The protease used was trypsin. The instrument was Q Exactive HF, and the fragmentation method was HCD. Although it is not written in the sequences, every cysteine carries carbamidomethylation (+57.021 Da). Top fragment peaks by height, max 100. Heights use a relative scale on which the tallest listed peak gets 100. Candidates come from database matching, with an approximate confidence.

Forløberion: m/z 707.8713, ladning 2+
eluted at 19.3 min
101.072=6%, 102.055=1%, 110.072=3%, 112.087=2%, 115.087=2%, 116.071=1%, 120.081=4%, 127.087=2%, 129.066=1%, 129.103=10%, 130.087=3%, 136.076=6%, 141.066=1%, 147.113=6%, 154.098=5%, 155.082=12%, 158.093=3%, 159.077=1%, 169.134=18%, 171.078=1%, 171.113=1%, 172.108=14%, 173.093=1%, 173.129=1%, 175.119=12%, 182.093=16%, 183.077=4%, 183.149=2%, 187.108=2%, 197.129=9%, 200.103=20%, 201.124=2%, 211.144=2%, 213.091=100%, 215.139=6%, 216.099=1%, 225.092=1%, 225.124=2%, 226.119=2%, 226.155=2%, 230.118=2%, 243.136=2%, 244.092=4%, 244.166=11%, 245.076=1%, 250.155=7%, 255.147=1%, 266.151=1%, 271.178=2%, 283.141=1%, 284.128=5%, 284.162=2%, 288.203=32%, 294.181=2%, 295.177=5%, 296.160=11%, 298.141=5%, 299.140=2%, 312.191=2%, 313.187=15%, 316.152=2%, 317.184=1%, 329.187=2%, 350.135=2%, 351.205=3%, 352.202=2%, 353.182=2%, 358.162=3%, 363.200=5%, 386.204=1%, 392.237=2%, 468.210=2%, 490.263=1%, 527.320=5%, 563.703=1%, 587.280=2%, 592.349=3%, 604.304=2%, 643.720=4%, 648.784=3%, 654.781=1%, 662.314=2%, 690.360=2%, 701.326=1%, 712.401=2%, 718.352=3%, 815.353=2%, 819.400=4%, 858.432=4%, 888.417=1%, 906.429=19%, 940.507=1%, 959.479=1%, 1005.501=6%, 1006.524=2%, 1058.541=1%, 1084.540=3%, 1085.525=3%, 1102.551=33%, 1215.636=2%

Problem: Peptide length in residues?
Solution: It contains 13 residues.

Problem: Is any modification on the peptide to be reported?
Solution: No, there is none to report.

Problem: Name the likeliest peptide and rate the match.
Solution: QALPVSTNNSDLR
Certainty: 99%

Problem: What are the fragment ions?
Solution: 1102.551: y10+; 288.203: y2+; 200.103: b2+; 906.429: y8+; 169.134: internal PV-CO; 182.093: b2-H2O+; 313.187: b3+; 172.108: a2+; 175.119: y1+; 296.160: b3-NH3+; 197.129: internal PV; 101.072: a1+; 1005.501: y9+; 295.177: b3-H2O+; 298.141: internal SDL-H2O; 819.400: y7+; 183.077: b2-NH3+; 1085.525: y10-NH3+; 158.093: y1-NH3+; 1084.540: y10-H2O+; 718.352: y6+; 1215.636: y11+; 316.152: internal SDL; 211.144: internal LP; 587.280: y5-NH3+; 112.087: immonium R-NH3; 183.149: internal LP-CO; 271.178: y2-NH3+; 284.162: internal PVS; 604.304: y5+; 187.108: internal VS; 386.204: y3-NH3+; 888.417: y8-H2O+; 701.326: y6-NH3+; 490.263: y4+; 266.151: internal PVS-H2O; 216.099: internal TN

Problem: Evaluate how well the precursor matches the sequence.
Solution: The mass error is +4.8 ppm, as the calculated m/z is 707.8679.

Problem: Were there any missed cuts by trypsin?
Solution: No, none.

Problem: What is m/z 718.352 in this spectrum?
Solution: m/z 718.352 is due to y6+, that is, the last 6 residues (NNSDLR), charge 1+.